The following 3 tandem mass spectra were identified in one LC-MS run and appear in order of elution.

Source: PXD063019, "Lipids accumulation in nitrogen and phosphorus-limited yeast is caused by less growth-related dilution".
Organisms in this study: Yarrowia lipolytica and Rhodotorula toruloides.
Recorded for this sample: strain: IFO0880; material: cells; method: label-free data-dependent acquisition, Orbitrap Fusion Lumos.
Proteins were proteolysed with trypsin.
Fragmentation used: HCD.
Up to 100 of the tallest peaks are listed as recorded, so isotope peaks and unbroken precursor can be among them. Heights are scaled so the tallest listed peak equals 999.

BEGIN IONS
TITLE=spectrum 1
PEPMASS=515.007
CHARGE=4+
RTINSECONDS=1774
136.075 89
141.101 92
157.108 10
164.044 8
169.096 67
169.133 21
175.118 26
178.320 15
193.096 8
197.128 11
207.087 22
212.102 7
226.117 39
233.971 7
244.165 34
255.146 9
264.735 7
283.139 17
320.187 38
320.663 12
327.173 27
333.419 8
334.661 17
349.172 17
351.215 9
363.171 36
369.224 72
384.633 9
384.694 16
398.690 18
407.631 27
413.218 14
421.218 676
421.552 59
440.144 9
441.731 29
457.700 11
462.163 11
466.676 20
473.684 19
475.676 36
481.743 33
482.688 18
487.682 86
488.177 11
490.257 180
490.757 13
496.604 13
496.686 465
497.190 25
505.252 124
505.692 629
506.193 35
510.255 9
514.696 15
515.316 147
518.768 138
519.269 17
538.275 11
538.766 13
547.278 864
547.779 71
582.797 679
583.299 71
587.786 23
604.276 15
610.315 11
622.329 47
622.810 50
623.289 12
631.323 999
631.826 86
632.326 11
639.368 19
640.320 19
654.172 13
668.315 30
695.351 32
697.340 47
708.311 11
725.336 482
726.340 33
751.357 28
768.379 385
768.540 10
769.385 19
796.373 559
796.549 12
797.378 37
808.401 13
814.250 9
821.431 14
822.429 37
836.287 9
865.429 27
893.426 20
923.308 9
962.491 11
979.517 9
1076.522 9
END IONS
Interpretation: RGFSGYGAPAGGPGGEGGRPPR
Estimated confidence: 99%
Modifications: none; Intensity explained: 76%; Bonds covered: 13 of 21; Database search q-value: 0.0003; Organism: Rhodotorula toruloides; Neutral mass: 2055.999 Da
Explained peaks: y1 = 175.118, y3 = 369.224, y6 = 639.368, y6^2 = 320.187, y8^2 = 413.218, y9^2 = 441.731, y10^2 = 490.257, y10^3 = 327.173, y11^2 = 518.768, y12^2 = 547.278, y13^2 = 582.797, y14^2 = 631.323, y14^3 = 421.218, y16^2 = 695.351, b5 = 505.252, b6 = 668.315, b6^2 = 334.661, b7 = 725.336, b7^2 = 363.171, b8 = 796.373, b8^2 = 398.690, b9 = 893.426, y1-H2O = 157.108, y2-NH3 = 255.146, y3-H2O = 351.215, y8-NH3 = 808.401, y9-NH3 = 865.429, y10-NH3^2 = 481.743, y11-NH3^2 = 510.255, y12-NH3 = 1076.522, y12-H2O^2 = 538.275, y12-NH3^2 = 538.766, y14-NH3^2 = 622.810, b7-NH3 = 708.311, a6 = 640.320, a7 = 697.340, a8 = 768.379, int(AP-CO) = 141.101, int(AP) = 169.096, int(GGP) = 212.102, int(GAP) = 226.117, int(PAGG) = 283.139, imm. Y = 136.075, y14^3+i = 421.552, y10^2+i = 490.757, y11^2+i = 519.269, y12^2+i = 547.779, y13^2+i = 583.299, y14^2+i = 631.826, y14^2+2i = 632.326, b7+i = 726.340, a8+i = 769.385, b8+i = 797.378

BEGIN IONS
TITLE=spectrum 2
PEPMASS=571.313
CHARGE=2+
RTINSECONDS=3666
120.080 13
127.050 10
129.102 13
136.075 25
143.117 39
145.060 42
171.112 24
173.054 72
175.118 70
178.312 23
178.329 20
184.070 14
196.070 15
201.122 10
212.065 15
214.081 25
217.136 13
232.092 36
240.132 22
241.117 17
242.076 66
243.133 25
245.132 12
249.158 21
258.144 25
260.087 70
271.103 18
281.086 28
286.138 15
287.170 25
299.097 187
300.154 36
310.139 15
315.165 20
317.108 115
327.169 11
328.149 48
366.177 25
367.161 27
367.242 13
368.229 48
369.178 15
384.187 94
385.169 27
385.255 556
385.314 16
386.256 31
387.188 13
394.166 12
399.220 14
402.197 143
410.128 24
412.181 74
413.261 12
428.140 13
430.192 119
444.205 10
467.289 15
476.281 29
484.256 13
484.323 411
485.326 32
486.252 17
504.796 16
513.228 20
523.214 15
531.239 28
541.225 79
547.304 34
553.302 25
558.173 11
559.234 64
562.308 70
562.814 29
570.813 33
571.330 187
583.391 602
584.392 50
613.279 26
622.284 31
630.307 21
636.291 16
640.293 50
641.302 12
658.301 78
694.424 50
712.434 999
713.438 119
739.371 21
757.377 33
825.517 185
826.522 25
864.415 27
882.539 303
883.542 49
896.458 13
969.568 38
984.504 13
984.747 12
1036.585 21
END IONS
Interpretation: DGSGLEVVPIR
Estimated confidence: 99%
Modifications: none; Intensity explained: 81%; Bonds covered: 8 of 10; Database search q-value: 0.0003; Neutral mass: 1140.611 Da
Explained peaks: y1 = 175.118, y3 = 385.255, y4 = 484.323, y5 = 583.391, y6 = 712.434, y7 = 825.517, y7^2 = 413.261, y8 = 882.539, y9 = 969.568, b2 = 173.054, b3 = 260.087, b4 = 317.108, b5 = 430.192, b6 = 559.234, b7 = 658.301, b8 = 757.377, y3-H2O = 367.242, y3-NH3 = 368.229, y6-H2O = 694.424, y9-H2O^2 = 476.281, y10-H2O^2 = 504.796, b3-H2O = 242.076, b4-H2O = 299.097, b5-H2O = 412.181, b6-H2O = 541.225, b7-H2O = 640.293, a2 = 145.060, a3 = 232.092, a5 = 402.197, a6 = 531.239, a7 = 630.307, precursor-H2O^2 = 562.308, int(GL-CO) = 143.117, int(GL) = 171.112, int(SGL-H2O) = 240.132, int(LE) = 243.133, int(SGL) = 258.144, int(GLE) = 300.154, int(GSGL) = 315.165, int(SGLE) = 387.188, int(GLEV) = 399.220, y3+i = 386.256, y4+i = 485.326, precursor-H2O^2+i = 562.814, y5+i = 584.392, b7-H2O+i = 641.302, y6+i = 713.438, y7+i = 826.522, y8+i = 883.542

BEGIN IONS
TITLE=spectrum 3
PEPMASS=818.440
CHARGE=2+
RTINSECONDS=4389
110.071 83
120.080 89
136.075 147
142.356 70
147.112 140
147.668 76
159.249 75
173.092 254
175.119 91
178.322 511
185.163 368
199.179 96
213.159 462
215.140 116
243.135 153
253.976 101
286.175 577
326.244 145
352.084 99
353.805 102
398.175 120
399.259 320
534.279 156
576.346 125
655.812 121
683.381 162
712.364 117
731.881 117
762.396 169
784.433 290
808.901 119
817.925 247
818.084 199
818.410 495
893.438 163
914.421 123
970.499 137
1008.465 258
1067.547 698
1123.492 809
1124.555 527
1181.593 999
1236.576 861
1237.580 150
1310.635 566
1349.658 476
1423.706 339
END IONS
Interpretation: LVLEGGPGETYFVVR
Estimated confidence: 99%
Modifications: none; Intensity explained: 41%; Bonds covered: 8 of 14; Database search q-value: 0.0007; Neutral mass: 1634.865 Da
Explained peaks: y1 = 175.119, y5 = 683.381, y6 = 784.433, y8 = 970.499, y9 = 1067.547, y9^2 = 534.279, y11 = 1181.593, y12 = 1310.635, y12^2 = 655.812, y13 = 1423.706, y13^2 = 712.364, b2 = 213.159, b3 = 326.244, a2 = 185.163, int(LE-CO) = 215.140, int(LE) = 243.135, imm. F = 120.080, imm. Y = 136.075